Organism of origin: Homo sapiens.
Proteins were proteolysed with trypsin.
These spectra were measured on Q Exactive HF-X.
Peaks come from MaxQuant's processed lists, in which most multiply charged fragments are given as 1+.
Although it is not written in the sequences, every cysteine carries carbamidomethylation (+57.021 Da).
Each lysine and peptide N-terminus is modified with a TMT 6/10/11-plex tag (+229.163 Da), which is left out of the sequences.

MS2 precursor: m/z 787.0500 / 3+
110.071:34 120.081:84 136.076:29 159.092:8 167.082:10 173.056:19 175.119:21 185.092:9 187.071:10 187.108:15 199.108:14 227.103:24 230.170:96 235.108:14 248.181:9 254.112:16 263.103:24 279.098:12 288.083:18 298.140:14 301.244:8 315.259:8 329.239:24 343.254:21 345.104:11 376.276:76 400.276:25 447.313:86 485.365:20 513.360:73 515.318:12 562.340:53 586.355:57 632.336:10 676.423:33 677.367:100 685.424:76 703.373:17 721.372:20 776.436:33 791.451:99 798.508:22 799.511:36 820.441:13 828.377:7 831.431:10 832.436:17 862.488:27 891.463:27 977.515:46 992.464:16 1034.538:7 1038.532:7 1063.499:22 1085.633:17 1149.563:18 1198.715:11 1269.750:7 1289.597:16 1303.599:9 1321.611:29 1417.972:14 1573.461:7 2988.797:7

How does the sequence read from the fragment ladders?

The precursor is at m/z 787.0500, its charge is 3+, and its neutral mass is 2358.128 Da.

y ladder from the C-terminus, baseline water + proton = 19.018:
y1 376.276: +357.258 = K(+229.16)
y2 447.313: +71.037 = A
y3 562.340: +115.027 = D
y4 677.367: +115.027 = D
y5 776.436: +99.069 = V
y6 891.463: +115.027 = D
y7 1038.532: +147.069 = F
Spacing between the final y ion and MH+: 1320.60 = an open gap

Start at 1.007 (a proton) and follow the b series from the N-terminus:
b1 343.254: +342.247 = L/I with the terminal +229.16
b2 400.276: +57.022 = G
b3 513.360: +113.084 = L/I
b4 676.423: +163.063 = Y
b5 791.451: +115.028 = D
b6 862.488: +71.037 = A
b7 977.515: +115.027 = D
b8 1034.538: +57.023 = G
b9 1149.563: +115.025 = D
b11 1321.611: +172.048 = possibly D + G (order not shown)

Partial sequence: LGLYDADGD[172.048 Da]FDVDDAK. Leu and Ile weigh the same, so both are written L.

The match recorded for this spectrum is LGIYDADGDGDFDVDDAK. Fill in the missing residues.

The gap of 172.048 is GD, calculated 172.048.
The whole peptide comes to 2358.127 Da, against 2358.128 measured.

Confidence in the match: confident, 99%
Identified fragments: 120.081 is immonium F, 136.076 is immonium Y, 173.056 is internal DG, 187.071 is internal DA, 230.170 is tag ion, 235.108 is internal DF-CO, 263.103 is internal DF, 279.098 is internal YD, 288.083 is internal DGD, 315.259 is a1, 343.254 is b1, 345.104 is internal DGDG, 376.276 is y1, 400.276 is b2, 447.313 is y2, 485.365 is a3, 513.360 is b3, 562.340 is y3, 676.423 is b4, 677.367 is y4, 776.436 is y5, 791.451 is b5, 862.488 is b6, 891.463 is y6, 977.515 is b7, 1034.538 is b8, 1038.532 is y7, 1149.563 is b9, 1303.599 is b11-H2O, 1321.611 is b11